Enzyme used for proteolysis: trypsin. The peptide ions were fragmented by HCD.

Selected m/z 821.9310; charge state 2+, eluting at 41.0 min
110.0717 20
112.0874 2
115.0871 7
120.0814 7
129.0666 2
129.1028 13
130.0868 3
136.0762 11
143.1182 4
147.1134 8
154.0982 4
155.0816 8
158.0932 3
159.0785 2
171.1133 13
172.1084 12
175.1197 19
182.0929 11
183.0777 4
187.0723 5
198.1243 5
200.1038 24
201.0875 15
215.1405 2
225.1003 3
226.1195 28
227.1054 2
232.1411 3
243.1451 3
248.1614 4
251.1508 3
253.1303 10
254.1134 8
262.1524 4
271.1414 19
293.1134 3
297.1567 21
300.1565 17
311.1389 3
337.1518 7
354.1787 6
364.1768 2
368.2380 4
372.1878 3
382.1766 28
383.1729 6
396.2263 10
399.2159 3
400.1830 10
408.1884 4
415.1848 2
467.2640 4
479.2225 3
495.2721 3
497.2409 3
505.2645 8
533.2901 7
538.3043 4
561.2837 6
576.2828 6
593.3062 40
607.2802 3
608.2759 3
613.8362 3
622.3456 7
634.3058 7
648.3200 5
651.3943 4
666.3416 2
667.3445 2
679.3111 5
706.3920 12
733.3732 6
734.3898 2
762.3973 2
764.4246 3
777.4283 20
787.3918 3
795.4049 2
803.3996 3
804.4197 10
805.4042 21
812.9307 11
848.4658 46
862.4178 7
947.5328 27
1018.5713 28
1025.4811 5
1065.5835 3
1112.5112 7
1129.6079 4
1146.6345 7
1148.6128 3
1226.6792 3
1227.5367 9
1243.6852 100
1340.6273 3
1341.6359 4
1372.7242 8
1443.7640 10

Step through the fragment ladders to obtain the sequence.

The 2+ precursor at m/z 821.9310 corresponds to a neutral mass of 1641.847 Da.

The y-ion series, read from the C-terminus, with a start of 19.018 (water plus a proton):
y1 175.1197: +156.1019 = R
y2 232.1411: +57.0214 = G
y(n) 593.3062: +361.1651 = residues left unassigned
y(n) 706.3920: +113.0858 = L/I
y(n) 777.4283: +71.0363 = A
y(n) 848.4658: +71.0375 = A
y(n) 947.5328: +99.0670 = V
y(n) 1018.5713: +71.0385 = A
y(n) 1146.6345: +128.0632 = Q
y(n) 1243.6852: +97.0507 = P
y(n) 1372.7242: +129.0390 = E
y(n) 1443.7640: +71.0398 = A
Delta (MH+ - last y): 199.09 = a gap that could be A + Q

b-ion ladder, read starting at the N-terminus, from a single proton (1.007):
b2 200.1038: +199.0965 = a gap that could be A + Q
b3 271.1414: +71.0376 = A
b4 400.1830: +129.0416 = E
b5 497.2409: +97.0579 = P
b(n) 795.4049: +298.1640 = residues left unassigned

Sequence with mass gaps: [gap 199.0965]AEPQAVAAL[gap 361.1651]GR. L is written for L/I.

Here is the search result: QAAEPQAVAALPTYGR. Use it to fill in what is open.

199.0965 Da is QA, whose residues add up to 199.096.
361.1651 Da is PTY, whose residues add up to 361.164.
The whole peptide comes to 1641.847 Da, against 1641.847 measured.

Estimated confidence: 0.99
Peak identities: imm. R-NH3 = 112.09; imm. Y = 136.08; y1-NH3 = 158.09; a2 = 172.11; y1 = 175.12; b2-H2O = 182.09; b2-NH3 = 183.08; int PQ-CO = 198.12; b2 = 200.10; int AE = 201.09; int PQ = 226.12; int EP = 227.11; y2 = 232.14; a3 = 243.15; b3-H2O = 253.13; b3-NH3 = 254.11; b3 = 271.14; int PQA = 297.16; a4 = 372.19; b4-H2O = 382.18; int PQAV = 396.23; b4 = 400.18; int PQAVA = 467.26; b5-H2O = 479.22; b5 = 497.24; int PQAVAA = 538.30; y5-NH3 = 576.28; y5 = 593.31; b6-H2O = 607.28; b6-NH3 = 608.28; y12-NH3^2 = 613.84; y12^2 = 622.35; b7-NH3 = 679.31; y6 = 706.39; y7 = 777.43; b8 = 795.40; precursor-H2O^2 = 812.93; y8 = 848.47; y9 = 947.53; y10 = 1018.57; b12-H2O = 1129.61; y11 = 1146.63; y12 = 1243.69; y13 = 1372.72; y14 = 1443.76
Likely also present: LGELDSYEVEGAETK (2+, m/z 820.39): y1 = 147.11; b2 = 171.11; y2 = 248.16; b3 = 300.16; y5 = 505.26; y6 = 634.31; y7 = 733.37; y8 = 862.42; y9 = 1025.48; y10 = 1112.51; y11 = 1227.54; y12 = 1340.63